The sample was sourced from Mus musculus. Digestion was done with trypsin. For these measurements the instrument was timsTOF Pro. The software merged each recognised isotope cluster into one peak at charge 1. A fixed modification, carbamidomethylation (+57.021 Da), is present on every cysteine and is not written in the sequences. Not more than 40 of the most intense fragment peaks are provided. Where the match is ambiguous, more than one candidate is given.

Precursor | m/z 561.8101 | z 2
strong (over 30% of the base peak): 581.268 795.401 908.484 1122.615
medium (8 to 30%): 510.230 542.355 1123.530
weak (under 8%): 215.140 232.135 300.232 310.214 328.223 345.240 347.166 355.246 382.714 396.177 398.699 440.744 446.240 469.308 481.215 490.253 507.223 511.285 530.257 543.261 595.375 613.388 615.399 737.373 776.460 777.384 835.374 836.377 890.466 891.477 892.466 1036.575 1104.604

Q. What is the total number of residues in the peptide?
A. Peptide length = 9 residues.

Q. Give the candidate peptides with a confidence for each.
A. TILK(hib)AYDGR
Confidence in the match: fairly high
Other candidates: -

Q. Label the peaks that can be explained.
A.
908.484	y7
1122.615	precursor
795.401	y6
581.268	y5
542.355	b4
510.230	y4
613.388	b5
215.140	b2
347.166	y3
595.375	b5-H2O
891.477	b7
328.223	b3
777.384	y6-H2O
446.240	b7 2+
310.214	b3-H2O
511.285	y8 2+
776.460	b6
890.466	y7-H2O
300.232	a3

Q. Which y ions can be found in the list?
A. y3, y4, y5, y6, y7 and y8.

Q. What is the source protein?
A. Isocitrate dehydrogenase [NADP], mitochondrial (Idh2, P54071), residues 253 to 261.

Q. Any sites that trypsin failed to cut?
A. No, none.